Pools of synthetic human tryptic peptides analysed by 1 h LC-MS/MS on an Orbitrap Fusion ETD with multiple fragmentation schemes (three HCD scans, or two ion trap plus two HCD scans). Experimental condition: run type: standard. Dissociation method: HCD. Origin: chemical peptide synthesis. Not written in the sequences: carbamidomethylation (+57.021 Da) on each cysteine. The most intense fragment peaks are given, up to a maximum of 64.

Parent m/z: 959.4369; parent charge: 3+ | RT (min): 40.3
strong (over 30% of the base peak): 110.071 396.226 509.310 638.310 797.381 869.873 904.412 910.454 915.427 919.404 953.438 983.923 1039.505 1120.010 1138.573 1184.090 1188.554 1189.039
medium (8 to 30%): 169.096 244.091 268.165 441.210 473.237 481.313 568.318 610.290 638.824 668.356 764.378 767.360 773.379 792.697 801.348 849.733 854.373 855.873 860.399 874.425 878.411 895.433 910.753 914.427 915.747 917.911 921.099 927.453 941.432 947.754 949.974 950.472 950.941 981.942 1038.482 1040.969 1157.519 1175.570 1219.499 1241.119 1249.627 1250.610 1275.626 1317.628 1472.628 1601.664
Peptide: DQSGLHYLQDADEEHVEISTRSAEF (99%)
Formula: C122H182N34O47; Precursor error: -0.3 ppm; Cleavages seen: 15 of 24; Measured neutral mass: 2875.289 Da; Stretches of unproven order: S3-L5, A11-D12, S19-F25
Marked peaks:
797.381 → y7
910.454 → y8
1039.505 → y9
1138.573 → y10
1275.626 → y11
638.310 → y11²⁺
767.360 → y13²⁺
860.399 → y15²⁺
917.911 → y16²⁺
981.942 → y17²⁺
1038.482 → y18²⁺
1120.010 → y19²⁺
1188.554 → y20²⁺
878.411 → y23³⁺
921.099 → y24³⁺
244.091 → b2
801.348 → b7
914.427 → b8
1157.519 → b10
1472.628 → b13
1601.664 → b14
869.873 → b15²⁺
919.404 → b16²⁺
983.923 → b17²⁺
953.438 → prec-H2O³⁺
110.071 → H immonium